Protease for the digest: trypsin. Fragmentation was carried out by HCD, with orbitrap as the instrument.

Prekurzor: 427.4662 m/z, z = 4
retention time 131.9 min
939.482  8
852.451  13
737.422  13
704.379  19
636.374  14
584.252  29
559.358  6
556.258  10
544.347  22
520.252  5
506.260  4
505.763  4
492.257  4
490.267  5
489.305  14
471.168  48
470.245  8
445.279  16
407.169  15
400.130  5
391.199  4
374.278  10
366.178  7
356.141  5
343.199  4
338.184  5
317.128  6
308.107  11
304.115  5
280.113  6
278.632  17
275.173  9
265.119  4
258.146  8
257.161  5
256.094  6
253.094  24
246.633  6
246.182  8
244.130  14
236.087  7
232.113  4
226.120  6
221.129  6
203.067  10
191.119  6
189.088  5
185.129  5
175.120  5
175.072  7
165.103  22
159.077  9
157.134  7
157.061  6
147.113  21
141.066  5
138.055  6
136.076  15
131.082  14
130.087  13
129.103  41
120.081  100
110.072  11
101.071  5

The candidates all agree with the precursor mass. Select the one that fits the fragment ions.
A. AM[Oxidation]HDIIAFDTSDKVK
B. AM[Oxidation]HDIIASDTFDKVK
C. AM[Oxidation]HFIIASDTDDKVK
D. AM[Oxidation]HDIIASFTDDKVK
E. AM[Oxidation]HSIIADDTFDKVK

The peptide is AM[Oxidation]HDIIASDTFDKVK (B). Matched b and y ions stand at 11 for A, 14 for B, 5 for C, 12 for D and 10 for E.

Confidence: 0.99
Matched peaks: y1 = 147.11, y2 = 246.18, y3 = 374.28, y4 = 489.31, y5 = 636.37, y6 = 737.42, y7 = 852.45, y8 = 939.48, y8^2 = 470.25, y9^2 = 505.76, b3 = 356.14, b4 = 471.17, b4^2 = 236.09, b5 = 584.25, y1-H2O = 129.10, y1-NH3 = 130.09, b4-CH4SO = 407.17, b5-CH4SO = 520.25, b7-CH4SO = 704.38, a5 = 556.26, internal AS-CO = 131.08, internal AS-H2O = 141.07, internal IA-CO = 157.13, internal AS = 159.08, internal SD-CO = 175.07, internal IA = 185.13, internal SD = 203.07, internal DK = 244.13, internal HD = 253.09, internal SDT = 304.12, internal DKV = 343.20, internal HDI = 366.18, internal FDK = 391.20, internal M[Oxidation]HD = 400.13, internal FDKV = 490.27, immonium H = 110.07, immonium F = 120.08, y9^2 isotope = 506.26